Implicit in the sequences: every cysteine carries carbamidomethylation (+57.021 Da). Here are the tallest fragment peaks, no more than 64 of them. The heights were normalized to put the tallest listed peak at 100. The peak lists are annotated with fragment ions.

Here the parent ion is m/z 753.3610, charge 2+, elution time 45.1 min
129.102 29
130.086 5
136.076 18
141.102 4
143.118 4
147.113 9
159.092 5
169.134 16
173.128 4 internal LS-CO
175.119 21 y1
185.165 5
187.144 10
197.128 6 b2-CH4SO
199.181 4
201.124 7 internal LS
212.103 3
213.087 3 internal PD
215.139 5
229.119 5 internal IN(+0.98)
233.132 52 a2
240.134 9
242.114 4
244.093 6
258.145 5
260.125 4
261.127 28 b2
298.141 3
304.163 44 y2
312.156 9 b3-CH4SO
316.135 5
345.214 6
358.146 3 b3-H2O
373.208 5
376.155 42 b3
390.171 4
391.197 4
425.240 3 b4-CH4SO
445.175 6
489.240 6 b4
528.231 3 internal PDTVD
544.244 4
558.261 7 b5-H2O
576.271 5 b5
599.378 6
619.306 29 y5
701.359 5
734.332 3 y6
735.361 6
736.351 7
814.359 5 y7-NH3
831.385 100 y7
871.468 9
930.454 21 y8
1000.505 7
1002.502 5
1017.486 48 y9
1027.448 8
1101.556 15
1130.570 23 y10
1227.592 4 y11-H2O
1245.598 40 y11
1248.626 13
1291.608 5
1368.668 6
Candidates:
1. M(+15.99)IN(+0.98)LSVPDTVDER: high, 99%
Mods: oxidation on M1 and deamidation on N3
Intensity explained: 66%
Bonds covered: 9 of 12
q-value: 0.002
Precursor neutral mass: 1504.707 Da

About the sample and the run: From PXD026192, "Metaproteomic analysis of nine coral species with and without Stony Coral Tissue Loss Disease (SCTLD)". The protein sample was treated with trypsin for digestion. The spectra were recorded on Orbitrap Fusion Lumos.